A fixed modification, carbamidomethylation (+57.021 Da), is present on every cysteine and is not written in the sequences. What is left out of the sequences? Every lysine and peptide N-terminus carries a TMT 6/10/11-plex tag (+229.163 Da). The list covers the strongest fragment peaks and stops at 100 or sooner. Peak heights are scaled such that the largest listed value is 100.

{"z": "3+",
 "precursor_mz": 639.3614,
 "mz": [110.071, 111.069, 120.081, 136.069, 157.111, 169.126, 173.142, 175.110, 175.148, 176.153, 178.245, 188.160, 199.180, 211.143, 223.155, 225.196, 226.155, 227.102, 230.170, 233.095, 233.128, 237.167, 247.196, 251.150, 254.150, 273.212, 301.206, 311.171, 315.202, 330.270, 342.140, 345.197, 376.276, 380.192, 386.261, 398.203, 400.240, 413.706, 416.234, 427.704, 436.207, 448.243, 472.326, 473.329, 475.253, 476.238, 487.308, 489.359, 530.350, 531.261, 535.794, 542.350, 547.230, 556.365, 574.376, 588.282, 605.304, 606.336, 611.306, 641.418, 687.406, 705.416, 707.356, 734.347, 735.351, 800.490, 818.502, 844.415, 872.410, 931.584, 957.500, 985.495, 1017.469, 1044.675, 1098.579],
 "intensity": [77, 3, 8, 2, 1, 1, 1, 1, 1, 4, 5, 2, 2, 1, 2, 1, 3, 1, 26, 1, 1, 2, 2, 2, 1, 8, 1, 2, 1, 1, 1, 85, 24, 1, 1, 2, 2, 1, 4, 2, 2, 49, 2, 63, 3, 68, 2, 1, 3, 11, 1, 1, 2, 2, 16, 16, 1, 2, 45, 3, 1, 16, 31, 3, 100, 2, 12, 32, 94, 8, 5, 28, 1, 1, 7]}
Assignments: 110.071: imm H; 120.081: imm F; 223.155: internal HL-CO; 230.170: intact tag; 233.095: internal MT; 237.167: y2 2+; 251.150: internal HL; 273.212: a1; 301.206: b1; 376.276: y1; 416.234: b2; 427.704: b6-H2O 2+; 473.329: y2; 531.261: b3; 556.365: y3-H2O; 574.376: y3; 588.282: b4; 606.336: b9 2+; 687.406: y4-H2O; 705.416: y4; 707.356: a5; 735.351: b5; 800.490: y5-H2O; 818.502: y5; 844.415: a6; 872.410: b6; 931.584: y6; 957.500: a7; 985.495: b7; 1044.675: y7; 1098.579: b8
Plausible peptides:
* ADDGFHLLLMTPK 99%
Mods: only the fixed ones | Calculated mass: 1915.0643 Da | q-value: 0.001 | Protein's organism: Homo sapiens | Precursor neutral mass: 1915.062 Da

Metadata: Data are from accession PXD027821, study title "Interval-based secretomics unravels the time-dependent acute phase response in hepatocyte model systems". organism=Homo sapiens. Sample conditions: material: secretome (cell culture supernatant). Enzymatic digestion was performed using trypsin. What were the spectra measured on? Q Exactive.